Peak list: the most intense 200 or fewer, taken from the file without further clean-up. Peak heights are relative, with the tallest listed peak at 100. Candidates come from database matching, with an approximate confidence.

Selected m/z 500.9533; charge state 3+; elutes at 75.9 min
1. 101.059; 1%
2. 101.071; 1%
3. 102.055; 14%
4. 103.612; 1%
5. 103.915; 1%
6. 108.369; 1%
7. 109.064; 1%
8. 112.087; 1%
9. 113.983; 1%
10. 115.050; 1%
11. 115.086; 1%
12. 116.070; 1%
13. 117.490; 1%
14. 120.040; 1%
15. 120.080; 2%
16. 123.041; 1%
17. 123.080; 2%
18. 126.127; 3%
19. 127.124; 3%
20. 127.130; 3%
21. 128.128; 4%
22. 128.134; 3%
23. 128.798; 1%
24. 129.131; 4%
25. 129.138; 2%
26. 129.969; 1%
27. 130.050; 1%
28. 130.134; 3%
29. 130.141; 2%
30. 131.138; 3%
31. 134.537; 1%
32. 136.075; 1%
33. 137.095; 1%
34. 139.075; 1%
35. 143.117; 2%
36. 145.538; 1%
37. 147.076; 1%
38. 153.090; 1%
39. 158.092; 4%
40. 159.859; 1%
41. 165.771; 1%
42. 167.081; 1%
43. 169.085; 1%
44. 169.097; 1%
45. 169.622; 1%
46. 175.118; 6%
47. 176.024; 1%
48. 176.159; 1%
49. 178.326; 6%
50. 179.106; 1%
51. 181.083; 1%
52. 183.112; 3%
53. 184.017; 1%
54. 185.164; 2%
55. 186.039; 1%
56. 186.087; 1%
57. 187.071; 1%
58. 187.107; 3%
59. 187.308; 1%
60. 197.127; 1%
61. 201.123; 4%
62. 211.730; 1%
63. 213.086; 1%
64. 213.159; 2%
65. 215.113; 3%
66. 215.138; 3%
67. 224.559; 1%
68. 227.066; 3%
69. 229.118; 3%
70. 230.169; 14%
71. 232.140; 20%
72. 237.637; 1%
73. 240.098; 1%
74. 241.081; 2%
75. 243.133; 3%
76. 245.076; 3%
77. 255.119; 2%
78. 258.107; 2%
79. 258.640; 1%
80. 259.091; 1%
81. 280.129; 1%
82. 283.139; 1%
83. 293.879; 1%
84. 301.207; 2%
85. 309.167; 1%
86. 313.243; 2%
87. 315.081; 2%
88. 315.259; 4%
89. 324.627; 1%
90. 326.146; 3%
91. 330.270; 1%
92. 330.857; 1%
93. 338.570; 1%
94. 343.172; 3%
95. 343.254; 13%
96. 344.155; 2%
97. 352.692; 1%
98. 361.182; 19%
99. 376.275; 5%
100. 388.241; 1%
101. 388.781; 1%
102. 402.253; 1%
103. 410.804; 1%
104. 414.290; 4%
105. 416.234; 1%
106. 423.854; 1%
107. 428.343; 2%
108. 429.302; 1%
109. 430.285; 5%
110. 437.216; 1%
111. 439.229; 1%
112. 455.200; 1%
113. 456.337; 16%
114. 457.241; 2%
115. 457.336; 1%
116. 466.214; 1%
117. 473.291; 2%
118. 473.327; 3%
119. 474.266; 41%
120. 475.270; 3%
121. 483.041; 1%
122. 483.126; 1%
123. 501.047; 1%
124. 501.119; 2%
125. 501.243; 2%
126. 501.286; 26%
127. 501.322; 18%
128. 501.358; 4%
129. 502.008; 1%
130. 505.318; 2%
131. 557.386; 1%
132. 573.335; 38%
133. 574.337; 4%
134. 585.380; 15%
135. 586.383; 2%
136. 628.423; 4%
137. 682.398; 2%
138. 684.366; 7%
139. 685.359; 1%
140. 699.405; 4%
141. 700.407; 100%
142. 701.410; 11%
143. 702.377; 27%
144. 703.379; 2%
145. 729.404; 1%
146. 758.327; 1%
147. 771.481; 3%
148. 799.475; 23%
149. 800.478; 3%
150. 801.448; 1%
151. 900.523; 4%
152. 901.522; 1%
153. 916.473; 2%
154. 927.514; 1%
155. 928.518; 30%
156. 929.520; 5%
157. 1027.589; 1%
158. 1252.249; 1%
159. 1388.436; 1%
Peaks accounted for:
* 175.12 = y1 +R
* 232.14 = y2 +G
* 361.18 = y3 +E
* 474.27 = y4 +L
* 237.64 = y4²⁺
* 573.34 = y5 +V
* 702.38 = y6 +E
* 801.45 = y7 +V
* 916.47 = y8 +D
* 343.25 = b1 +(tmt)-L
* 456.34 = b2 +L
* 585.38 = b3 +E
* 700.41 = b4 +D
* 799.48 = b5 +V
* 928.52 = b6 +E
* 1027.59 = b7 +V
* 158.09 = y1-NH3
* 215.11 = y2-NH3
* 343.17 = y3-H2O
* 344.16 = y3-NH3
* 457.24 = y4-NH3
* 684.37 = y6-H2O
* 682.40 = b4-H2O
* 315.26 = a1
* 428.34 = a2
* 557.39 = a3
* 771.48 = a5
* 900.52 = a6
* 185.16 = VL-CO internal
* 187.07 = EG internal
* 201.12 = VE-CO internal
* 213.16 = VL internal
* 215.14 = LE-CO internal
* 227.07 = ED-H2O internal
* 229.12 = VE internal
* 243.13 = LE internal
* 245.08 = ED internal
* 102.06 = Imm-E
* 112.09 = Imm-R-NH3
* 230.17 = whole tag
* 126.13 = reporter
* 127.12 = reporter
* 127.13 = reporter
* 128.13 = reporter
* 128.13 = reporter
* 129.13 = reporter
* 129.14 = reporter
* 130.13 = reporter
* 130.14 = reporter
* 131.14 = reporter
* 475.27 = y4 M+1
* 574.34 = y5 M+1
* 586.38 = b3 M+1
* 701.41 = b4 M+1
* 703.38 = y6 M+1
* 800.48 = b5 M+1
* 901.52 = a6 M+1
* 929.52 = b6 M+1
Call: (tmt)-LLEDVEVLEGR (0.99)
Modifications: a TMT 6/10/11-plex tag on the N-terminus
Backbone bonds with an ion: 10 of 10
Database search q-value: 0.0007
Measured neutral mass: 1499.838 Da
Order taken from the database: none

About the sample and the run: This one is from Mus musculus. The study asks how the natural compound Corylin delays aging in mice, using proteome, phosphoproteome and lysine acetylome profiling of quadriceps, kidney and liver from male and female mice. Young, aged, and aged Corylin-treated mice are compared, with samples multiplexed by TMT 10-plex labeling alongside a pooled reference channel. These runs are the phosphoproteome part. Sample details: strain: C57BL/6J; material: quadriceps muscle; extract: TiO2 phosphopeptide enrichment (acetyl-lysine flow-through); sex: female; mixed groups: young, aged, aged + Corylin, pooled reference. The digesting enzyme was trypsin. Mass spectrometer: Orbitrap Fusion Lumos.